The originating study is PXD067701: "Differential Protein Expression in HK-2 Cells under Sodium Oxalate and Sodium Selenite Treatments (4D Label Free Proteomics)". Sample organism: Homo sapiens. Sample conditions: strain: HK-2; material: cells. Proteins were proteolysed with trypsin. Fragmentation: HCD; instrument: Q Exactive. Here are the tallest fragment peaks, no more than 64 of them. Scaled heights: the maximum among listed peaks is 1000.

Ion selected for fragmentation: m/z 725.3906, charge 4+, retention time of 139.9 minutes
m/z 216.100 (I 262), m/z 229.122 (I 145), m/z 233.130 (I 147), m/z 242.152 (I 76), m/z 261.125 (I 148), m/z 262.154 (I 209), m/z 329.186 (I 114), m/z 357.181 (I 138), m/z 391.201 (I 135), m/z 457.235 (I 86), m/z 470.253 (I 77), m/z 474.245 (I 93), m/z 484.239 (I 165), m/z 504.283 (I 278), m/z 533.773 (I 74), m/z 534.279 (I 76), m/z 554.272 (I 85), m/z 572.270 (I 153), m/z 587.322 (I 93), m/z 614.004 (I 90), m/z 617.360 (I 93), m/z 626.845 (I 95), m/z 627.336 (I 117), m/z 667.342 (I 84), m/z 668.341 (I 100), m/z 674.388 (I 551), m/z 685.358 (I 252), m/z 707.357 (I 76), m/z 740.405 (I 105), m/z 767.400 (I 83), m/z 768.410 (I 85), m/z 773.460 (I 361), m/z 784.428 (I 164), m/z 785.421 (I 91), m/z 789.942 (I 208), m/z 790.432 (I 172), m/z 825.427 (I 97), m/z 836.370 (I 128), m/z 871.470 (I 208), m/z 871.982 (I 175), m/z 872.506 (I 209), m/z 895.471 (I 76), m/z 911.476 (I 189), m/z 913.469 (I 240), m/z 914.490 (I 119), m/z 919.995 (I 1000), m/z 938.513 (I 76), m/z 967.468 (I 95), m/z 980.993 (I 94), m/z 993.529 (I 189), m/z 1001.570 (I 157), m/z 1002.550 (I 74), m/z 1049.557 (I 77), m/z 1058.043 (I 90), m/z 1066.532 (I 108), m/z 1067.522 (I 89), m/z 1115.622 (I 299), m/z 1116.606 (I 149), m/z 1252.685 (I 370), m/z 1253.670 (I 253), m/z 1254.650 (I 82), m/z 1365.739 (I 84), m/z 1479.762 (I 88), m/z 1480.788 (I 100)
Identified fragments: y2 (262.154) | y3 (391.201) | y4 (504.283) | y5 (617.360) | y6 (674.388) | y7 (773.460) | y9 (1001.570) | y10 (1115.622) | y11 (1252.685) | y11++ (626.845) | y12 (1365.739) | y13++ (740.405) | y14++ (789.942) | y15++ (871.470) | y16++ (919.995) | y17++ (993.529) | y18++ (1058.043) | b2 (216.100) | b3 (329.186) | b4 (457.235) | b5 (572.270) | b6 (685.358) | b7 (784.428) | b8 (913.469) | b22++ (1254.650) | y16-NH3++ (911.476) | y18-NH3++ (1049.557) | b5-H2O (554.272) | b6-H2O (667.342) | b6-NH3 (668.341) | b7-NH3 (767.400) | b8-H2O (895.471) | int(DL) (229.122) | int(PY-CO) (233.130) | int(QL) (242.152) | int(PY) (261.125) | int(LQD) (357.181) | int(PYVNL) (587.322)
Best candidate: SQLQDLVEFPYVNLHNEVVGIIESR
ID confidence: secure, 99%
Runners-up: none
Chemical formula: C130H204N34O41
Calculated mass: 2897.4923 Da
Error: +14.1 ppm
Matched intensity: 71%
Bond coverage: 21 of 24
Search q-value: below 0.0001
Precursor neutral mass: 2897.533 Da
Stretches of unproven order: S1-Q2, E17-V18, S24-R25